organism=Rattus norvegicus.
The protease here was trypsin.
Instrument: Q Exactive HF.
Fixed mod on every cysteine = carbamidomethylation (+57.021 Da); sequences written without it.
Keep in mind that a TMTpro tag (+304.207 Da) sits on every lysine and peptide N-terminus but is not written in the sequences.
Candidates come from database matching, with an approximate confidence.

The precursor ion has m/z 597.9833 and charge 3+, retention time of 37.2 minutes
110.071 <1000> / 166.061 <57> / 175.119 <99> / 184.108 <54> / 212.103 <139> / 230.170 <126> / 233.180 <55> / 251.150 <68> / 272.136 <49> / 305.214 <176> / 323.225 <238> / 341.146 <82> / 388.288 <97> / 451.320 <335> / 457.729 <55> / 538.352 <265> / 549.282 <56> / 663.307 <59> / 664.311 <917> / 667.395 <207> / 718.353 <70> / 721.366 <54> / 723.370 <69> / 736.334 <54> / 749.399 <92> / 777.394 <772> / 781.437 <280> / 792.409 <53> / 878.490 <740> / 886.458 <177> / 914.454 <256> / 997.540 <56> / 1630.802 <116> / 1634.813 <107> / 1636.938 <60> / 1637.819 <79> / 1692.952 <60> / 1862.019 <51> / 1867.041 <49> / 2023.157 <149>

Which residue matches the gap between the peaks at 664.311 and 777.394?
Observed 113.083, residue mass 113.084, matched to leucine or isoleucine (L/I).

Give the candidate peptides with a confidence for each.
EDDLHPNESK
Assignment confidence: 99%
Runners-up: none close

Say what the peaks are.
- 110.071: imm H
- 184.108: int(PN-CO)
- 212.103: int(PN)
- 251.150: int(LH)
- 305.214: intact tag
- 341.146: int(PNE)
- 451.320: y1
- 457.729: b5²⁺
- 538.352: y2
- 549.282: b2
- 664.311: b3
- 667.395: y3
- 749.399: a4
- 777.394: b4
- 781.437: y4
- 878.490: y5
- 886.458: a5
- 914.454: b5
- 997.540: y6-H2O

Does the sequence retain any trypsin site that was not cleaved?
Zero.

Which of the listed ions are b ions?
b2, b3, b4 and b5.

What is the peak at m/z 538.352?
m/z 538.352 is identified as y2, representing the last 2 residues (SK), charge 1+.

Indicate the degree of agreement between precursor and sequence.
Calculation gives m/z 597.9838, hence an error of -0.8 ppm.